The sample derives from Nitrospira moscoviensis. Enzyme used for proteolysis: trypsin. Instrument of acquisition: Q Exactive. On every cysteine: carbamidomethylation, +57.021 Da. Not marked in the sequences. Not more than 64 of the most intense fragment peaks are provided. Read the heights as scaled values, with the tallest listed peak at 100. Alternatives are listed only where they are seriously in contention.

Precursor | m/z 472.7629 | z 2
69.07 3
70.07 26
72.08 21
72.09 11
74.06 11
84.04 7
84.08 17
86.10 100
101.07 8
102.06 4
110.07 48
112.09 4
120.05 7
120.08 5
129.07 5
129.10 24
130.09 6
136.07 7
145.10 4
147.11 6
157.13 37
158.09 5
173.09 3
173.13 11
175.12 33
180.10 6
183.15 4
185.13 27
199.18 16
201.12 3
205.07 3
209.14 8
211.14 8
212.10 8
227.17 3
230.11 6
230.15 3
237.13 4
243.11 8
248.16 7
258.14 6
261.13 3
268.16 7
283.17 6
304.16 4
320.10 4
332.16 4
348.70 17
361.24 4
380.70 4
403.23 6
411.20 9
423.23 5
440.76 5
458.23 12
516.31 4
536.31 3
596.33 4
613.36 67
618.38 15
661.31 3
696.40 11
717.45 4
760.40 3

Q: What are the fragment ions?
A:
mz,ion
175.12,y1 +R
304.16,y2 +E
403.23,y3 +V
516.31,y4 +I
613.36,y5 +P
760.40,y6 +M(ox)
380.70,y6 2+
185.13,b2 +AL
332.16,b3 +M(ox)
158.09,y1-NH3
596.33,y5-NH3
696.40,y6-CH4SO
348.70,y6-CH4SO 2+
268.16,b3-CH4SO
157.13,a2
440.76,precursor-CH4SO 2+
183.15,int. PI-CO
211.14,int. PI
261.13,int. LM(ox)
70.07,imm P
72.08,imm V
84.04,imm E-H2O
86.10,imm L/I
102.06,imm E
112.09,imm R-NH3

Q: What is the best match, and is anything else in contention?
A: ALM(ox)PIVER
Posterior probability: 0.99

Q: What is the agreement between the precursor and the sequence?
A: Theory gives m/z 472.7653; the error is then -5.1 ppm.